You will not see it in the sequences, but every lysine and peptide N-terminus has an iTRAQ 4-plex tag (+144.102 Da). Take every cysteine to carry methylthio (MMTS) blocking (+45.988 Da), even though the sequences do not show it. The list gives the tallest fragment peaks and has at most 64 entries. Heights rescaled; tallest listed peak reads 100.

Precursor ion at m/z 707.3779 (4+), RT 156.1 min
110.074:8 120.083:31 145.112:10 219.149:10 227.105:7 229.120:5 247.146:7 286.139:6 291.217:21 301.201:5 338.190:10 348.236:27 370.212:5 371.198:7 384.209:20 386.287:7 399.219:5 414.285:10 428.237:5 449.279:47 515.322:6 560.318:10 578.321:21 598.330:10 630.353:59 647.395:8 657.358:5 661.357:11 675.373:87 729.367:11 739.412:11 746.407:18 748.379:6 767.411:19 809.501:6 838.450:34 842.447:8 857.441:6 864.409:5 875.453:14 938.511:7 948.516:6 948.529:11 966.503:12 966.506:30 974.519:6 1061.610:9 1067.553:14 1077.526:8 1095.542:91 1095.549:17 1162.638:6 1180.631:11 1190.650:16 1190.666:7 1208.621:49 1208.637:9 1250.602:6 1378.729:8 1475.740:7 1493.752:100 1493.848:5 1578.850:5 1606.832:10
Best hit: VGITDHAQELLGDLVFVEAPETGK, secure, 99%
Modified residues: only the fixed ones; Elemental formula: C121[13C]6H204N30[15N]2O40; Monoisotopic mass: 2825.5055 Da; Protein match: Glycine cleavage system H protein (gcvH, A0A2W1K4T3)
Assigned peaks:
- y1, 291.217
- y2, 348.236
- y3, 449.279
- y4, 578.321
- y5, 675.373
- y5²⁺, 338.190
- y6, 746.407
- y7, 875.453
- y8, 974.519
- b2, 301.201
- b3, 414.285
- b4, 515.322
- b5, 630.353
- b6, 767.411
- b6²⁺, 384.209
- b7, 838.450
- b8, 966.506
- b9, 1095.549
- b10, 1208.637
- b11²⁺, 661.357
- b12, 1378.729
- b13, 1493.752
- b14, 1606.832
- y4-H2O, 560.318
- y5-H2O, 657.358
- y7-H2O, 857.441
- b9-H2O, 1077.526
- b13-H2O, 1475.740
- b19-H2O²⁺, 1067.553
- b21-H2O²⁺, 1180.631
- a3, 386.287
- a6, 739.412
- a8, 938.511
- a14, 1578.850
- LGD internal, 286.139
- LLGD internal, 399.219
- Imm-F, 120.083

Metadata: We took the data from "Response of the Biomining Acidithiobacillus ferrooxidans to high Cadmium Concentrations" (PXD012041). The analysed material came from Acidithiobacillus ferrooxidans ATCC 53993. Digestion of the proteins employed trypsin. MS/MS acquired on TripleTOF 5600.